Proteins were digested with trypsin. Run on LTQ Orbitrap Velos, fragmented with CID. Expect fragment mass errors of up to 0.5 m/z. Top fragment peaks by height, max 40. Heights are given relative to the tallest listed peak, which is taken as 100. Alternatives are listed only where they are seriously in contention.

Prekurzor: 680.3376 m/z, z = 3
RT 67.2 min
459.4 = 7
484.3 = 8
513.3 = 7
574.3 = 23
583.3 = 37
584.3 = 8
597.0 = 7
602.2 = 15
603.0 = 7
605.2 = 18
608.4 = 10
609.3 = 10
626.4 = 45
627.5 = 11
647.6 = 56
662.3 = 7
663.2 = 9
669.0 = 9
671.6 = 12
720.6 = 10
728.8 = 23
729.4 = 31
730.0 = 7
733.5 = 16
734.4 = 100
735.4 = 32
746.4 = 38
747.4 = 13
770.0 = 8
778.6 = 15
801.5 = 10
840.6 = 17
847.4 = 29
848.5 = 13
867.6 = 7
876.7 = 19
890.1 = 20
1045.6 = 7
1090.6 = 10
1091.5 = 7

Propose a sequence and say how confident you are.
- TGEPVVYTFDENLDVVNK | 0.99

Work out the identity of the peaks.
y11++ at 647.6, b7+ at 746.4, b6+ at 583.3, b8+ at 847.4, y5+ at 574.3, y12++ at 728.8, b16++ at 890.1, y15++ at 876.7, b15++ at 840.6, b13++ at 733.5, y13++ at 778.6, b8+ M+1 at 848.5, b7+ M+1 at 747.4, y7+ at 801.5, b6+ M+1 at 584.3, b5+ at 484.3, y4+ at 459.4, y15-H2O++ at 867.6, y9+ at 1045.6, y10++ at 597.0

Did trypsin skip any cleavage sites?
Missed cleavages: none.

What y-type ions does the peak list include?
y4, y5, y7, y9, y10, y11, y12, y13 and y15.

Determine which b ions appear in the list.
b5, b6, b7, b8, b13, b15 and b16.

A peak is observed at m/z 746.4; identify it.
m/z 746.4 is due to b7+, that is, the first 7 residues (TGEPVVY), charge 1+.